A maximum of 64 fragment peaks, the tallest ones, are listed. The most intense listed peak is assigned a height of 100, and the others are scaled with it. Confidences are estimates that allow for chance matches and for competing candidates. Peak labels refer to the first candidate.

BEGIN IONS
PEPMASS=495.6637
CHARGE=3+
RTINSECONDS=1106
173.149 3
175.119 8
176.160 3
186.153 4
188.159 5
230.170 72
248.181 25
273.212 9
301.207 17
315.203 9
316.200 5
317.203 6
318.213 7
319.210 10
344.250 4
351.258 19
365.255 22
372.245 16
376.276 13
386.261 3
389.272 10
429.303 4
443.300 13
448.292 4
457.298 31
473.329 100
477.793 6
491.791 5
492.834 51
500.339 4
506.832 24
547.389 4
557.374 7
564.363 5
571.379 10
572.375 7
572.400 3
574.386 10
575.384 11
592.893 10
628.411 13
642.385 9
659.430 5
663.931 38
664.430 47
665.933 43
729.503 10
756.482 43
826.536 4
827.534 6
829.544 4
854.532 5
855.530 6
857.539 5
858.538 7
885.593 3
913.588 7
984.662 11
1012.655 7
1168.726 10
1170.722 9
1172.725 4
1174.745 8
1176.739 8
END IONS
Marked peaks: 376.276 is y1+, 473.329 is y2+, 572.400 is y3+, 659.430 is y4+, 756.482 is y5+, 557.374 is y6++, 592.893 is y7++, 301.207 is b1+, 372.245 is b2+, 729.503 is b3+, 365.255 is b3++, 913.588 is b5+, 457.298 is b5++, 1012.655 is b6+, 506.832 is b6++, 448.292 is b5-H2O++, 273.212 is a1+, 344.250 is a2+, 885.593 is a5+, 984.662 is a6+, 230.170 is whole tag
Best candidate: [TMT6plex]-AAK[TMT6plex]PSVPK[TMT6plex], near certain
Theoretical neutral mass: 1483.9695 Da | Precursor error: -0.1 ppm | Matched intensity: 47% | Cleavages seen: 7 of 7 | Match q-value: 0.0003 | Organism: Rattus norvegicus | Measured neutral mass: 1483.969 Da | Residues whose order the peaks leave open: none

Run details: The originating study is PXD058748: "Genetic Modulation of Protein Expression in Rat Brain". The origin of the sample is Rattus norvegicus. Sample details: material: whole brain. The protease used was trypsin. Recorded with HCD fragmentation (instrument: Orbitrap Fusion).